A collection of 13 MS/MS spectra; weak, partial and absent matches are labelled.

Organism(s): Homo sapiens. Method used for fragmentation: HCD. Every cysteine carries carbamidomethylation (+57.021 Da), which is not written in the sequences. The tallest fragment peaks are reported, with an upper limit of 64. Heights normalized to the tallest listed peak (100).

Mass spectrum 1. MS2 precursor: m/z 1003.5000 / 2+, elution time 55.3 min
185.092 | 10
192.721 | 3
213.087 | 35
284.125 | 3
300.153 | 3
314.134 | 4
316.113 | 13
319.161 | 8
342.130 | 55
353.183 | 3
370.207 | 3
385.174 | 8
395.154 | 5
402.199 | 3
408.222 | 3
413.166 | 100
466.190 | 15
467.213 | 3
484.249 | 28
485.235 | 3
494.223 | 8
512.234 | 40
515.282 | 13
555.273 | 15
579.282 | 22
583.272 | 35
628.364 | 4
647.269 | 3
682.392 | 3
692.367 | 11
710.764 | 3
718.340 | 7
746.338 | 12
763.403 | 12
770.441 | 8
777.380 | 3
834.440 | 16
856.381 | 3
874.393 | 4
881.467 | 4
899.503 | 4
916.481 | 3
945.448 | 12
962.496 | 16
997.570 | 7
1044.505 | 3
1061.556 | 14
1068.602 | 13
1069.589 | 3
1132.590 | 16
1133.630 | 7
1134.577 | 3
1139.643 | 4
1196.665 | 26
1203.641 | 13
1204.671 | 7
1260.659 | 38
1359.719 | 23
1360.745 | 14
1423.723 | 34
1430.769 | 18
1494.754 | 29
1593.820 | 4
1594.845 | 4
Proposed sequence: PDEAVAYGAAVQAAILM[Oxidation]GDK (0.99)
Modifications: oxidation on M17; Theoretical neutral mass: 2004.9826 Da; Intensity explained: 86%; Cleavages seen: 16 of 19; Neutral mass: 2004.985 Da
Interpreted peaks: {"413.17": "b(4)", "342.13": "b(3)", "512.23": "b(5)", "1260.66": "y(13)", "583.27": "b(6)", "213.09": "b(2)", "1423.72": "y(14)", "1494.75": "y(15)", "1196.67": "y(13)-CH4SO", "1359.72": "y(14)-CH4SO", "579.28": "y(5)", "1430.77": "y(15)-CH4SO", "834.44": "y(8)", "1132.59": "y(11)", "962.50": "y(9)", "466.19": "y(4)", "555.27": "a(6)", "1061.56": "y(10)", "316.11": "internal DEA", "515.28": "y(5)-CH4SO", "1068.60": "y(11)-CH4SO", "1203.64": "y(12)", "763.40": "y(7)", "746.34": "b(7)", "692.37": "y(6)", "185.09": "a(2)", "494.22": "b(5)-H2O", "770.44": "y(8)-CH4SO", "319.16": "y(3)", "385.17": "a(4)", "997.57": "y(10)-CH4SO", "718.34": "a(7)", "395.15": "b(4)-H2O", "874.39": "b(9)", "1593.82": "y(16)", "1139.64": "y(12)-CH4SO", "314.13": "a(3)", "628.36": "y(6)-CH4SO", "370.21": "internal AAVQ", "1044.51": "b(11)", "300.15": "internal EAV", "402.20": "y(4)-CH4SO", "856.38": "b(9)-H2O"}

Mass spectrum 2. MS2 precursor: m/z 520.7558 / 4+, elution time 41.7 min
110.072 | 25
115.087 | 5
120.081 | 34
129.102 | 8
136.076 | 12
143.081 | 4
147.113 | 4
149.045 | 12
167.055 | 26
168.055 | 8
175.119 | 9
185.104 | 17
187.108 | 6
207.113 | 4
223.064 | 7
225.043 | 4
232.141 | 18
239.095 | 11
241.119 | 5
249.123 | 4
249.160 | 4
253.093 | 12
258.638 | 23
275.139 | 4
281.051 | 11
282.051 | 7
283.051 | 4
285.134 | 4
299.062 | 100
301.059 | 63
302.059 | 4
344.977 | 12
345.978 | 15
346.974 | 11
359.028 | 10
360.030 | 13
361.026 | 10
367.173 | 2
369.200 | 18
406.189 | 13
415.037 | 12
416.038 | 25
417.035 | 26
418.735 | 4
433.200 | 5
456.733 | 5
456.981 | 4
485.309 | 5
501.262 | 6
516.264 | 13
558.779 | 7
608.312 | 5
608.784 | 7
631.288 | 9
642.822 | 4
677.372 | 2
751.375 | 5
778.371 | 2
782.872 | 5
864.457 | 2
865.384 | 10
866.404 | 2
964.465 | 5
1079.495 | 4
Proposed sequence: AADHKDLIHDVSFDFHGR (0.99)
Modifications: none; Theoretical neutral mass: 2078.9922 Da; Intensity explained: 35%; Cleavages seen: 12 of 17; Neutral mass: 2078.994 Da
Interpreted peaks: {"120.08": "immonium F", "110.07": "immonium H", "258.64": "y(4)++", "232.14": "y(2)", "369.20": "y(3)", "185.10": "y(3)++", "516.26": "y(4)", "406.19": "y(10)+++", "865.38": "y(7)", "631.29": "y(5)", "175.12": "y(1)", "608.78": "y(10)++", "558.78": "b(10)++", "501.26": "b(9)++", "751.38": "b(7)", "782.87": "b(14)++", "433.20": "y(7)++", "115.09": "a(2)", "608.31": "b(11)++", "964.47": "y(8)", "1079.50": "y(9)", "143.08": "b(2)", "642.82": "b(12)-H2O++", "778.37": "y(6)", "864.46": "b(8)"}

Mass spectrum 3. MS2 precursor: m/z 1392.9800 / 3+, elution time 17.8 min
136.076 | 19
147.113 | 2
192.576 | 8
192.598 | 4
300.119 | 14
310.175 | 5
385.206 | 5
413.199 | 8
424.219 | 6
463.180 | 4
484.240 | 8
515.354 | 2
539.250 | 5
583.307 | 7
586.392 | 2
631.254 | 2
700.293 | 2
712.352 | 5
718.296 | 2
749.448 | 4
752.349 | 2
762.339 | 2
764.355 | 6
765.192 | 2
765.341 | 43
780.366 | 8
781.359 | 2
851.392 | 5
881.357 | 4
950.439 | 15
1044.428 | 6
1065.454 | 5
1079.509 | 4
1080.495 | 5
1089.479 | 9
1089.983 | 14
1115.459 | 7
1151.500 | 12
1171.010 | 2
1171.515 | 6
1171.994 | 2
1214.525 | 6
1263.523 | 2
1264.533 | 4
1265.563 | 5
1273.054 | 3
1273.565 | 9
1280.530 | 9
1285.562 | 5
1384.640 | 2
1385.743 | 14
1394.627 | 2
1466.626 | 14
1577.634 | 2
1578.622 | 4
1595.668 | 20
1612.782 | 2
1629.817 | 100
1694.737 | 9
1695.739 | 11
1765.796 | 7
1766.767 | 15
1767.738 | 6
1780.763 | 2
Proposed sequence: EMTKNQVSLTCLVKGFYPSDIAVEWESNGQPEN[Deamidated]NYK (0.80); or EMTKNQVSLTCLVKGFYPSDIAVEWESNGQPENN[Deamidated]YK (0.05); or something unlisted (0.15)
The doubt is over which residue is modified.
Neutral mass: 4175.918 Da
Interpreted peaks, assuming the first: {"765.34": "y(6)", "1595.67": "y(13)", "136.08": "immonium Y", "950.44": "y(8)", "1089.98": "y(19)++ M+1", "300.12": "internal PSD", "1466.63": "y(12)", "1151.50": "y(10)", "1695.74": "y(14) M+1", "1694.74": "y(14)", "1280.53": "y(11)", "1089.48": "y(19)++", "484.24": "internal PSDIA", "1765.80": "y(15)", "583.31": "internal PSDIAV", "1171.52": "y(20)++ M+1", "424.22": "y(3)", "310.18": "y(2)", "539.25": "y(4)", "1080.50": "y(19)-H2O++", "1578.62": "y(13)-NH3", "1264.53": "y(22)-NH3++", "463.18": "internal YPSD", "1273.05": "y(22)++", "1171.01": "y(20)++", "1577.63": "y(13)-H2O", "1263.52": "y(11)-NH3", "147.11": "y(1)"}

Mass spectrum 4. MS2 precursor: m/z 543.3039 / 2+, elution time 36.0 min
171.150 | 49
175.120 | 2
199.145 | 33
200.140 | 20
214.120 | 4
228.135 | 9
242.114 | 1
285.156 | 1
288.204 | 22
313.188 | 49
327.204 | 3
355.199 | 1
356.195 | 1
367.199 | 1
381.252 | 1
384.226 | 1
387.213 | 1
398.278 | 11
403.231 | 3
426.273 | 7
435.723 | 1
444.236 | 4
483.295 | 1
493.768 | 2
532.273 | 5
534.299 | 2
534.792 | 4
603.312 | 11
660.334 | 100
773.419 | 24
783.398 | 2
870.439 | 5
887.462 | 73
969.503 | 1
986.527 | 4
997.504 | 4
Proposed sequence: VVNIGAEDLR (0.99)
Modifications: none; Theoretical neutral mass: 1084.5877 Da; Intensity explained: 98%; Cleavages seen: 9 of 9; Neutral mass: 1084.593 Da
Interpreted peaks: {"660.33": "y(6)", "887.46": "y(8)", "171.15": "a(2)", "313.19": "b(3)", "199.15": "b(2)", "773.42": "y(7)", "288.20": "y(2)", "200.14": "internal NI-CO", "398.28": "a(4)", "603.31": "y(5)", "228.14": "internal NI", "426.27": "b(4)", "870.44": "y(8)-NH3", "532.27": "y(4)", "986.53": "y(9)", "214.12": "internal VN", "534.79": "p-NH3++", "444.24": "y(8)++", "403.23": "y(3)", "327.20": "internal VNI", "175.12": "y(1)", "493.77": "y(9)++", "534.30": "p-H2O++", "387.21": "y(7)++", "969.50": "y(9)-NH3", "435.72": "y(8)-NH3++", "483.30": "b(5)", "285.16": "internal NIG", "356.20": "internal NIGA", "384.23": "internal VNIG"}

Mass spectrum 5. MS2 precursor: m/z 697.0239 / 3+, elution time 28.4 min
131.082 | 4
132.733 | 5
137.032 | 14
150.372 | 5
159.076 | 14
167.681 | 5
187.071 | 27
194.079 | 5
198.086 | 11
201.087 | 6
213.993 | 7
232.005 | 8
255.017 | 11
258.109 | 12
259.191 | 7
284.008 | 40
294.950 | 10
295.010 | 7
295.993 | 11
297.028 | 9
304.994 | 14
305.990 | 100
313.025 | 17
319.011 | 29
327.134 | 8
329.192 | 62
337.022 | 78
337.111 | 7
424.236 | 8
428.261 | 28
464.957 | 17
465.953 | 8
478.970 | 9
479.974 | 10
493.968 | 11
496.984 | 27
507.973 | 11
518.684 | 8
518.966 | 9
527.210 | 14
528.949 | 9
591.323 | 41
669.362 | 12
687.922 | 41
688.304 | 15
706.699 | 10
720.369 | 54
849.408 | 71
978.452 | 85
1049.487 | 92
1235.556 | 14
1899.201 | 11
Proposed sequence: [Acetyl]-KRRGRGTGEAEEEYVGPR (0.90)
Modifications: acetylation on the N-terminus; Theoretical neutral mass: 2088.0461 Da; Intensity explained: 46%; Cleavages seen: 8 of 17; Neutral mass: 2088.050 Da
Interpreted peaks: {"1049.49": "y(9)", "978.45": "y(8)", "849.41": "y(7)", "329.19": "y(3)", "720.37": "y(6)", "591.32": "y(5)", "428.26": "y(4)", "187.07": "internal GE", "688.30": "y(13)-H2O++", "1235.56": "y(11)", "159.08": "internal GT", "258.11": "internal GEA", "201.09": "internal EA", "131.08": "internal GT-CO"}

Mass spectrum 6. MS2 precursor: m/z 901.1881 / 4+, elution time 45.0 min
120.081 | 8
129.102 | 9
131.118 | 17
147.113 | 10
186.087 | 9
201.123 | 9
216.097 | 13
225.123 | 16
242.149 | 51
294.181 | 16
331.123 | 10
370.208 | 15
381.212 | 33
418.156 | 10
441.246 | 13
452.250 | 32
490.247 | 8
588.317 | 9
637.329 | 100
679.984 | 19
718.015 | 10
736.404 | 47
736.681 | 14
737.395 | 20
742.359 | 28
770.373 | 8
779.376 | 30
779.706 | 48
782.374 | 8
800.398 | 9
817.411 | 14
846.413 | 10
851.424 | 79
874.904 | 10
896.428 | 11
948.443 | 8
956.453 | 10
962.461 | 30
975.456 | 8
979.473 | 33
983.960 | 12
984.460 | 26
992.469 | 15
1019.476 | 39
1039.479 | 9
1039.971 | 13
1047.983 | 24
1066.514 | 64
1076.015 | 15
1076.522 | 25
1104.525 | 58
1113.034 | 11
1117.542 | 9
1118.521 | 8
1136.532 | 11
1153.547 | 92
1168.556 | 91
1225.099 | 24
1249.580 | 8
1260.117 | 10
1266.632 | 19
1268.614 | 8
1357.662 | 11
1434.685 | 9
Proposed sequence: [Carbamyl]-EAPVATLEVRFTPHAEMDLGQLSSQDVGQASFK (0.90)
Modifications: carbamylation on the N-terminus; Theoretical neutral mass: 3600.7519 Da; Intensity explained: 74%; Cleavages seen: 14 of 32; Neutral mass: 3600.723 Da
Interpreted peaks: {"637.33": "y(6)", "1153.55": "y(11)", "1168.56": "b(21)++", "851.42": "y(8)", "1066.51": "y(10)", "1104.53": "b(20)++", "242.15": "internal QL", "779.71": "b(21)+++ M+1", "736.40": "y(7)", "1019.48": "b(18)++", "979.47": "y(9)", "381.21": "y(3)", "452.25": "y(4)", "962.46": "y(9)-NH3", "779.38": "b(21)+++", "1076.52": "b(19)++ M+1", "1225.10": "b(22)++", "679.98": "b(18)+++", "1266.63": "y(12)", "294.18": "y(2)", "1076.02": "b(19)++", "216.10": "a(2)", "1136.53": "y(11)-NH3", "147.11": "y(1)", "331.12": "internal SQD", "1260.12": "b(23)-NH3++", "418.16": "internal SSQD", "186.09": "internal GQ", "129.10": "y(1)-H2O", "201.12": "internal LS", "1434.69": "y(14)-NH3", "120.08": "immonium F", "1268.61": "b(23)++", "490.25": "y(9)++"}

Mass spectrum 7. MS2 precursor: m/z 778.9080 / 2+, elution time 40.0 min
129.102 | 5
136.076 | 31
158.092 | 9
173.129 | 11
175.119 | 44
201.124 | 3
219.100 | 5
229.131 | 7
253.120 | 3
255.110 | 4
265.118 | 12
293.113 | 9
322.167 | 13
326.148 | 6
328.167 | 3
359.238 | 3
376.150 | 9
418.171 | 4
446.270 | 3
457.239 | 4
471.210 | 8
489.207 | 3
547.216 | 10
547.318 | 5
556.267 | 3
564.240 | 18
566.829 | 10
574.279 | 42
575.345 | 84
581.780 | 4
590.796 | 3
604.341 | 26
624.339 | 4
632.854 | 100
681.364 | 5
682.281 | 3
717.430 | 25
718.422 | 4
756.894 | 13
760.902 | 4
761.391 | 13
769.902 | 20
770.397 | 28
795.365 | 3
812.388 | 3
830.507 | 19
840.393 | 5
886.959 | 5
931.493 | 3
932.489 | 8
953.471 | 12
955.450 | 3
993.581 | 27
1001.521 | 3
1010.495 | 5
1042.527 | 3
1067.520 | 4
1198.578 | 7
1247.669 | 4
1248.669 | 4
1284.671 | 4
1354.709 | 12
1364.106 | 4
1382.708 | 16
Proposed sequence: YEDRYLLGTSLAR (0.99)
Modifications: none; Theoretical neutral mass: 1555.7995 Da; Intensity explained: 74%; Cleavages seen: 10 of 12; Neutral mass: 1555.801 Da
Interpreted peaks: {"632.85": "y(11)++", "575.35": "y(10)++", "175.12": "y(1)", "136.08": "immonium Y", "770.40": "p-NH3++", "993.58": "y(9)", "604.34": "y(6)", "717.43": "y(7)", "769.90": "p-H2O++", "830.51": "y(8)", "564.24": "b(4)", "1382.71": "b(12)", "953.47": "b(7)", "265.12": "a(2)", "173.13": "internal SL-CO", "566.83": "y(10)-NH3++", "547.22": "b(4)-NH3", "158.09": "y(1)-NH3", "293.11": "b(2)", "1198.58": "b(10)", "229.13": "y(2)-NH3", "1010.50": "b(8)", "547.32": "y(5)", "840.39": "b(6)", "624.34": "y(11)-NH3++", "1248.67": "y(11)-NH3 M+1", "1247.67": "y(11)-NH3", "359.24": "y(3)", "446.27": "y(4)", "556.27": "b(9)++", "201.12": "internal SL", "812.39": "a(6)", "590.80": "b(10)-H2O++"}

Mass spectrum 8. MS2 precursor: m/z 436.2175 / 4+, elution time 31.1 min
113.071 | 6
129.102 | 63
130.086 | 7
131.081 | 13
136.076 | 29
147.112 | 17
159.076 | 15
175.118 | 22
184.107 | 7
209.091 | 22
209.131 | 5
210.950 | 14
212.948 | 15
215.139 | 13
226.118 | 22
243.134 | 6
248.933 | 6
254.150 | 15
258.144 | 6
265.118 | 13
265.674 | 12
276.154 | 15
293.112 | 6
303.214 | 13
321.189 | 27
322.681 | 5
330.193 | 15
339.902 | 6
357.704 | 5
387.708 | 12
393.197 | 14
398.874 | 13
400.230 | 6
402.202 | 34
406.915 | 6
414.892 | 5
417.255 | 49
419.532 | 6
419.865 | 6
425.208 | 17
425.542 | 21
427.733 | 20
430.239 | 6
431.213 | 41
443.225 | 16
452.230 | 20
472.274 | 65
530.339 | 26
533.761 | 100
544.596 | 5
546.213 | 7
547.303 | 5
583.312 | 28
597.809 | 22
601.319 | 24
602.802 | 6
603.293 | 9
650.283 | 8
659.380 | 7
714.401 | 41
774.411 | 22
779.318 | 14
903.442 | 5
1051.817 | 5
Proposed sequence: [Carbamyl]-DFKNKYEDEINKR (0.99)
Modifications: carbamylation on the N-terminus; Theoretical neutral mass: 1740.8431 Da; Intensity explained: 45%; Cleavages seen: 9 of 12; Neutral mass: 1740.841 Da
Interpreted peaks: {"533.76": "y(8)++", "417.26": "y(3)", "136.08": "immonium Y", "321.19": "y(5)-H2O++", "530.34": "y(4)", "774.41": "y(6)", "175.12": "y(1)", "209.09": "b(3)-NH3++", "597.81": "y(9)++", "226.12": "b(5)+++", "452.23": "y(7)++", "443.23": "y(7)-H2O++", "330.19": "y(5)++", "265.12": "internal YE-CO", "303.21": "y(2)", "215.14": "internal EI-CO", "398.87": "y(9)+++", "265.67": "y(4)++", "387.71": "y(6)++", "659.38": "y(5)", "293.11": "internal YE", "400.23": "y(3)-NH3", "243.13": "internal EI", "209.13": "y(3)++", "903.44": "y(7)"}

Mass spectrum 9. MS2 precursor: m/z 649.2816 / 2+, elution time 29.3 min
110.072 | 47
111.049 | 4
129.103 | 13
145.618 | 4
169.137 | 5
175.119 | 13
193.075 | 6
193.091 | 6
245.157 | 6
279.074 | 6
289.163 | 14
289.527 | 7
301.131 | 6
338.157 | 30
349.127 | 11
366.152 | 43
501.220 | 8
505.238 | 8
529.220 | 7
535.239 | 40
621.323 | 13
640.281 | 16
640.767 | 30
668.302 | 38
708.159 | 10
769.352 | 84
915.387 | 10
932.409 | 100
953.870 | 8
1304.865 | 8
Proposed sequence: NGGHYTYSENR (0.99)
Modifications: none; Theoretical neutral mass: 1296.5483 Da; Intensity explained: 84%; Cleavages seen: 7 of 10; Neutral mass: 1296.549 Da
Interpreted peaks: {"932.41": "y(7)", "769.35": "y(6)", "110.07": "immonium H", "366.15": "b(4)", "535.24": "y(8)++", "668.30": "y(5)", "640.77": "p-NH3++", "338.16": "a(4)", "640.28": "p-H2O++", "289.16": "y(2)", "175.12": "y(1)", "349.13": "b(4)-NH3", "915.39": "y(7)-NH3", "501.22": "a(5)", "505.24": "y(4)", "529.22": "b(5)", "301.13": "internal HY"}

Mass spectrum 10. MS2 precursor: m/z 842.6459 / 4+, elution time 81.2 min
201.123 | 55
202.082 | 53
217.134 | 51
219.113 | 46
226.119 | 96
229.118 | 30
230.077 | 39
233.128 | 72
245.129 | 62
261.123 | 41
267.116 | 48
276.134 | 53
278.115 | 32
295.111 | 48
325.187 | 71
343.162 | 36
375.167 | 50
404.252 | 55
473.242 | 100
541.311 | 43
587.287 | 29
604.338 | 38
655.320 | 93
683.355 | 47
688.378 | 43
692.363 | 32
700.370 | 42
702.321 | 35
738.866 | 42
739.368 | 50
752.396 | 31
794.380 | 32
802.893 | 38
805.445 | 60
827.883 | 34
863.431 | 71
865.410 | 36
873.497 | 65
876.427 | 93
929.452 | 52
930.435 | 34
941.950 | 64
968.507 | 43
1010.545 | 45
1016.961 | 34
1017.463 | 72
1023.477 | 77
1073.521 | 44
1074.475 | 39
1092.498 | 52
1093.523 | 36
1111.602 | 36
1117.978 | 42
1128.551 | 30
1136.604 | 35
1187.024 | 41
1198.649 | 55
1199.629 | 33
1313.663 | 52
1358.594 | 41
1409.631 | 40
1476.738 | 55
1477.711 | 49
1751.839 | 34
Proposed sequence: NDPFIDLNYMVYMFQYDSTHGKFHGTVK (0.99)
Modifications: none; Theoretical neutral mass: 3366.5478 Da; Intensity explained: 43%; Cleavages seen: 19 of 27; Neutral mass: 3366.554 Da
Interpreted peaks: {"473.24": "internal DPFI", "876.43": "y(15)++", "1023.48": "y(17)++", "873.50": "y(8)", "941.95": "y(16)++", "404.25": "y(4)", "1198.65": "y(11)", "1476.74": "y(13)", "202.08": "a(2)", "929.45": "b(8)", "1092.50": "b(9)", "1313.66": "y(12)", "739.37": "y(13)++ M+1", "1010.55": "y(9)", "541.31": "y(5)", "688.38": "y(6)", "738.87": "y(13)++", "700.37": "internal PFIDLN", "230.08": "b(2)", "1074.48": "b(27)+++", "802.89": "y(14)++", "343.16": "internal DLN", "1111.60": "y(10)", "702.32": "b(6)", "1751.84": "y(15)", "794.38": "y(14)-NH3++", "587.29": "b(5)"}

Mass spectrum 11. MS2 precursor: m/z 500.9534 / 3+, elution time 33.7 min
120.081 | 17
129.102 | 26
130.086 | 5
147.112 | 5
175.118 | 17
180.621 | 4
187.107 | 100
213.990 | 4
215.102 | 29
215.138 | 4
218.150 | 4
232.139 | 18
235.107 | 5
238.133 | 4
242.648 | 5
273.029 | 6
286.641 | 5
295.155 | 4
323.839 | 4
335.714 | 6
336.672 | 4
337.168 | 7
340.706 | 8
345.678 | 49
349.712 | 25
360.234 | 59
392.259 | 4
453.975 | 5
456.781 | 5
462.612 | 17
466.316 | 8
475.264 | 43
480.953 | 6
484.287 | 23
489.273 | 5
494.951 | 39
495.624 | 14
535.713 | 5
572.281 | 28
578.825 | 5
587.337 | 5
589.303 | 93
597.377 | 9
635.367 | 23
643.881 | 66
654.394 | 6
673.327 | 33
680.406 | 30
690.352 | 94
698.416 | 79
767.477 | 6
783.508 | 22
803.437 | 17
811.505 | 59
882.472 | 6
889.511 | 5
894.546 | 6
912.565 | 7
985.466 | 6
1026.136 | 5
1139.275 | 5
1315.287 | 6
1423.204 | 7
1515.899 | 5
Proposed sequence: [Acetyl]-KANKITITNDKGR (0.98)
Modifications: acetylation on the N-terminus; Theoretical neutral mass: 1499.8420 Da; Intensity explained: 66%; Cleavages seen: 9 of 12; Neutral mass: 1499.838 Da
Interpreted peaks: {"690.35": "y(6)", "589.30": "y(5)", "698.42": "b(6)", "360.23": "y(3)", "811.51": "b(7)", "345.68": "y(6)++", "475.26": "y(4)", "494.95": "p-H2O+++", "673.33": "y(6)-NH3", "680.41": "b(6)-H2O", "572.28": "y(5)-NH3", "349.71": "b(6)++", "635.37": "b(11)++", "484.29": "b(4)", "783.51": "a(7)", "232.14": "y(2)", "803.44": "y(7)", "175.12": "y(1)", "597.38": "b(5)", "340.71": "b(6)-H2O++", "337.17": "y(6)-NH3++", "894.55": "b(8)-H2O", "456.78": "b(8)++", "286.64": "y(5)-NH3++", "242.65": "b(4)++", "336.67": "y(6)-H2O++", "295.16": "y(5)++", "215.14": "internal IT", "180.62": "y(3)++", "238.13": "y(4)++"}

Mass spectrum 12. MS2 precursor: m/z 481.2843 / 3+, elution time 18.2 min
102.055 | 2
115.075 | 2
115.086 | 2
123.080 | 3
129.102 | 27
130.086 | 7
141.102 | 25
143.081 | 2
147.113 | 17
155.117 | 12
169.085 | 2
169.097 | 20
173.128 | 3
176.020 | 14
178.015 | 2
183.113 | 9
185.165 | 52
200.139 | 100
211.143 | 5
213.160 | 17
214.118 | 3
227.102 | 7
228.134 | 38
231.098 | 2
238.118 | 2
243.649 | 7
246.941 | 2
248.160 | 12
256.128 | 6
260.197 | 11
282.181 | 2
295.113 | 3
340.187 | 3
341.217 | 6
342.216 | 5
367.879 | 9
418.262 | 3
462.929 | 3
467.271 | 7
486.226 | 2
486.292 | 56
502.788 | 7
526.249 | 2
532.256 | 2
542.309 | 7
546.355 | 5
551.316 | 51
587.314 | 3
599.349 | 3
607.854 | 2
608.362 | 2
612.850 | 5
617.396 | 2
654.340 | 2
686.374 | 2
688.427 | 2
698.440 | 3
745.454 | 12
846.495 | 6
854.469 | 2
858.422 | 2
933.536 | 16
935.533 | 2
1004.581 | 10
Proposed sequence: NIIPASTGAAKAVTK (0.99)
Modifications: none; Theoretical neutral mass: 1440.8300 Da; Intensity explained: 63%; Cleavages seen: 12 of 14; Neutral mass: 1440.831 Da
Interpreted peaks: {"200.14": "a(2)", "551.32": "y(12)++", "228.13": "b(2)", "129.10": "y(1)-H2O", "141.10": "internal PA-CO", "169.10": "internal PA", "147.11": "y(1)", "933.54": "y(10)", "248.16": "y(2)", "745.45": "y(8)", "1004.58": "y(11)", "367.88": "y(12)+++", "130.09": "y(1)-NH3", "467.27": "y(10)++", "502.79": "y(11)++", "542.31": "y(12)-H2O++", "846.50": "y(9)", "341.22": "b(3)", "256.13": "internal PAS", "211.14": "internal IP", "546.36": "y(5)", "418.26": "y(4)", "599.35": "y(13)-NH3++", "238.12": "internal PAS-H2O", "608.36": "y(13)++ M+1", "282.18": "internal IPA", "607.85": "y(13)++", "143.08": "internal AA", "115.09": "internal AA-CO", "617.40": "y(6)", "688.43": "y(7)"}

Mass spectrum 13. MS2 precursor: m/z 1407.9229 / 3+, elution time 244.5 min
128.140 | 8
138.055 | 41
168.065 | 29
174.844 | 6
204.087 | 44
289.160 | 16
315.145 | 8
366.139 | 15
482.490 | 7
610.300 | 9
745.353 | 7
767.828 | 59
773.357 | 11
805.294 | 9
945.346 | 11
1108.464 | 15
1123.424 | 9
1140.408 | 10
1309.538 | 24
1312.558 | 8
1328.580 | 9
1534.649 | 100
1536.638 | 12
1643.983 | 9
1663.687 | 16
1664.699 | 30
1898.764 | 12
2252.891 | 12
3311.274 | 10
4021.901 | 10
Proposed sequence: SADETWDSAIDTWSPSEWQMAYEPQGGSGYDYSYAGGR selected as M+1 (0.60); or something unlisted (0.40)
Neutral mass: 4220.747 Da (M+1 peak)
Interpreted peaks: {"1534.65": "y(15)", "767.83": "y(15)++", "1664.70": "y(16) M+1", "1309.54": "y(13)", "1663.69": "y(16)", "289.16": "y(3)", "1108.46": "y(10)", "773.36": "y(7)", "945.35": "b(9)-H2O", "805.29": "b(7)", "315.15": "internal WQ"}